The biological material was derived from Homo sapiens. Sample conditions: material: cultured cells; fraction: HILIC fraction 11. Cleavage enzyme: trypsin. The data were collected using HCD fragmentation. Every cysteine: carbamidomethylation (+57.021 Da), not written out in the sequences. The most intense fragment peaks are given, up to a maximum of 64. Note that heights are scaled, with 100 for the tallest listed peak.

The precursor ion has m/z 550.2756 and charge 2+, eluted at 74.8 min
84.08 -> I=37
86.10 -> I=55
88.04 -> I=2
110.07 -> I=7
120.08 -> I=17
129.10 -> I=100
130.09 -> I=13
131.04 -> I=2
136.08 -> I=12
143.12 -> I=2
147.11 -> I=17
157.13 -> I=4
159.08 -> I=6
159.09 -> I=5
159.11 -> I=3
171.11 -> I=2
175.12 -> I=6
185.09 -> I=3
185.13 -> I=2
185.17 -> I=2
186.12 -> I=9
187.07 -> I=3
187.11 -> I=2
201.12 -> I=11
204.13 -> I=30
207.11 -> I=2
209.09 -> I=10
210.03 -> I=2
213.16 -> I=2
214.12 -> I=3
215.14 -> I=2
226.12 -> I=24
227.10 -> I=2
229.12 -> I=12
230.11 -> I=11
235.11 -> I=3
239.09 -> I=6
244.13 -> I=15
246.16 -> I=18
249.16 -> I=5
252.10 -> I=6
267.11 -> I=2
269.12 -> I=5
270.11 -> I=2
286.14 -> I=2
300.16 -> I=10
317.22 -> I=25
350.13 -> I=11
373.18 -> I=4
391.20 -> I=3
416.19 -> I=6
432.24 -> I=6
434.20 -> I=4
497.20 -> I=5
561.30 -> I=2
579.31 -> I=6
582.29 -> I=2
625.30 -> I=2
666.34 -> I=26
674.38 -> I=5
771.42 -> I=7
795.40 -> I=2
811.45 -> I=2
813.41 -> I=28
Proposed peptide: [Carbamyl]-DKFSFDLGK [almost certain]
Matched intensity: 65%; From protein: Peptidyl-prolyl cis-trans isomerase FKBP4 (FKBP4, Q02790); Observed mass: 1098.537 Da; Order not shown by the fragments: D1-K2
Explained peaks:
84.08 -> I=37 = imm(K-NH3)
86.10 -> I=55 = imm(L/I)
88.04 -> I=2 = imm(D)
110.07 -> I=7 = ?
120.08 -> I=17 = imm(F)
129.10 -> I=100 = y1-H2O
130.09 -> I=13 = y1-NH3
131.04 -> I=2 = a1
136.08 -> I=12 = ?
143.12 -> I=2 = ?
147.11 -> I=17 = y1
157.13 -> I=4 = ?
159.08 -> I=6 = ?
159.09 -> I=5 = ?
159.11 -> I=3 = ?
171.11 -> I=2 = ?
175.12 -> I=6 = ?
185.09 -> I=3 = ?
185.13 -> I=2 = ?
185.17 -> I=2 = ?
186.12 -> I=9 = y2-H2O
187.07 -> I=3 = ?
187.11 -> I=2 = y2-NH3
201.12 -> I=11 = ?
204.13 -> I=30 = y2
207.11 -> I=2 = ?
209.09 -> I=10 = ?
210.03 -> I=2 = ?
213.16 -> I=2 = ?
214.12 -> I=3 = ?
215.14 -> I=2 = ?
226.12 -> I=24 = ?
227.10 -> I=2 = ?
229.12 -> I=12 = ?
230.11 -> I=11 = ?
235.11 -> I=3 = ?
239.09 -> I=6 = ?
244.13 -> I=15 = ?
246.16 -> I=18 = ?
249.16 -> I=5 = ?
252.10 -> I=6 = ?
267.11 -> I=2 = ?
269.12 -> I=5 = b2-H2O
270.11 -> I=2 = b2-NH3
286.14 -> I=2 = internal DLG
300.16 -> I=10 = ?
317.22 -> I=25 = y3
350.13 -> I=11 = internal SFD
373.18 -> I=4 = ?
391.20 -> I=3 = ?
416.19 -> I=6 = b3-H2O
432.24 -> I=6 = y4
434.20 -> I=4 = b3
497.20 -> I=5 = internal FSFD
561.30 -> I=2 = y5-H2O
579.31 -> I=6 = y5
582.29 -> I=2 = ?
625.30 -> I=2 = ?
666.34 -> I=26 = y6
674.38 -> I=5 = ?
771.42 -> I=7 = ?
795.40 -> I=2 = y7-H2O
811.45 -> I=2 = ?
813.41 -> I=28 = y7